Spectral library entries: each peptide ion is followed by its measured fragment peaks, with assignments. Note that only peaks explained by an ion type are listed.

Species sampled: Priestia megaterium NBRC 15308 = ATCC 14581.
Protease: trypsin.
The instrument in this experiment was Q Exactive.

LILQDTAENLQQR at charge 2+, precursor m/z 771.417
175.119 0.28 (y(1))
199.180 1.00 (a(2))
227.175 0.59 (b(2))
242.150 0.22 (LQ internal)
244.093 0.08 (QD internal)
286.151 0.05 (y(2)-NH3)
303.178 0.17 (y(2))
357.178 0.08 (LQD internal)
431.234 0.17 (y(3))
544.318 0.12 (y(4))
658.365 0.28 (y(5))
787.402 0.24 (y(6))
858.441 0.16 (y(7))
959.495 0.36 (y(8))
1056.502 0.08 (y(9)-H2O)
1057.491 0.12 (y(9)-NH3)
1074.515 0.62 (y(9))
1185.541 0.05 (y(10)-NH3)
1202.575 0.12 (y(10))
Match confidence: 0.99

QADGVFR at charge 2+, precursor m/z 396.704
72.081 1.00 (Imm-V)
84.045 0.67 (Imm-Q-NH3)
88.040 0.22 (Imm-D)
101.071 0.43 (a(1))
120.081 0.18 (Imm-F)
158.092 0.13 (y(1)-NH3)
172.107 0.16 (a(2))
175.119 0.51 (y(1))
182.092 0.18 (b(2)-H2O)
183.076 0.30 (b(2)-NH3)
297.119 0.05 (b(3)-H2O)
298.105 0.05 (b(3)-NH3)
305.160 0.07 (y(2)-NH3)
322.187 0.60 (y(2))
354.141 0.05 (b(4)-H2O)
478.277 0.26 (y(4))
593.306 0.04 (y(5))
Match confidence: 0.98

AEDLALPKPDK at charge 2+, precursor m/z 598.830
84.045 0.15 (Imm-E-H2O)
84.081 0.23 (Imm-K-NH3)
86.097 0.46 (Imm-L/I)
102.055 0.19 (Imm-E)
129.102 0.53 (y(1)-H2O)
130.087 0.14 (y(1)-NH3)
147.113 0.20 (y(1))
173.092 0.45 (a(2))
201.087 0.58 (b(2))
244.129 0.06 (y(2)-H2O)
262.139 0.09 (y(2))
298.103 0.07 (b(3)-H2O)
300.155 0.21 (DLA internal)
316.113 0.72 (b(3))
341.181 0.25 (y(3)-H2O)
359.192 1.00 (y(3))
411.190 0.06 (b(4)-H2O)
584.339 0.34 (y(5))
697.419 0.12 (y(6))
768.457 0.14 (y(7))
Match confidence: 0.99

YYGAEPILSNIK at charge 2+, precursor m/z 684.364
101.071 0.04 (GA-CO internal)
129.066 0.05 (GA internal)
129.102 0.08 (y(1)-H2O)
130.087 0.01 (y(1)-NH3)
136.076 1.00 (Imm-Y)
147.113 0.04 (y(1))
183.149 0.07 (PI-CO internal)
200.138 0.03 (NI-CO internal)
201.086 0.01 (AE internal)
202.083 0.03 (SN internal)
211.144 0.06 (PI internal)
228.133 0.02 (NI internal)
258.111 0.03 (GAE internal)
292.130 0.05 (YGA internal)
299.139 0.51 (a(2))
315.165 0.02 (LSN internal)
324.228 0.04 (PIL internal)
327.134 0.05 (b(2))
384.155 0.07 (b(3))
461.272 0.06 (y(4))
574.358 0.05 (y(5))
784.496 0.14 (y(7))
Match confidence: 0.99